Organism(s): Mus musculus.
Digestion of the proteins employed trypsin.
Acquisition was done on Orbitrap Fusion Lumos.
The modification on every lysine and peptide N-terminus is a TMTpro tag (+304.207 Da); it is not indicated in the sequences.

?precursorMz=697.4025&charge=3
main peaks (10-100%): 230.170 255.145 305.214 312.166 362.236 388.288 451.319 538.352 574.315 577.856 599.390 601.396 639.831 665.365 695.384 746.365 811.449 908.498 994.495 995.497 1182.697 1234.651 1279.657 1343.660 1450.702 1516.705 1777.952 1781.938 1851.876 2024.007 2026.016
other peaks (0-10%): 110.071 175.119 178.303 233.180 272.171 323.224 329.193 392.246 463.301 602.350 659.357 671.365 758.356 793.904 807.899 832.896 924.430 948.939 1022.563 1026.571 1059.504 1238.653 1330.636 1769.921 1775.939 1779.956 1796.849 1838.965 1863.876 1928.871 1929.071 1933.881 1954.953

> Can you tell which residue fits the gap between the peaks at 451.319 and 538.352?
The match is serine (S): gap 87.033, residue mass 87.032.

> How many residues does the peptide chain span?
Number of residues: 11.

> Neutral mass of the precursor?
2089.186 Da; that is (m/z − 1.00728) times 3.

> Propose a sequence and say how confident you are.
STKQEPN[Deamidated]GTSK (95%)

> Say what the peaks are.
451.32 [y(1)] | 538.35 [y(2)] | 811.45 [y(5)] | 908.50 [y(6)] | 392.25 [b(1)] | 463.30 [b(3)²⁺] | 1182.70 [b(5)] | 305.21 [tag ion]

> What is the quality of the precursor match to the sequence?
The error is +0.9 ppm, given a calculated m/z of 697.4018.

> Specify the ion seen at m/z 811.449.
For m/z 811.449, the assignment is y(5): the last 5 residues (NGTSK), charge 1+.

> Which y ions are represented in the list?
y1, y2, y5 and y6.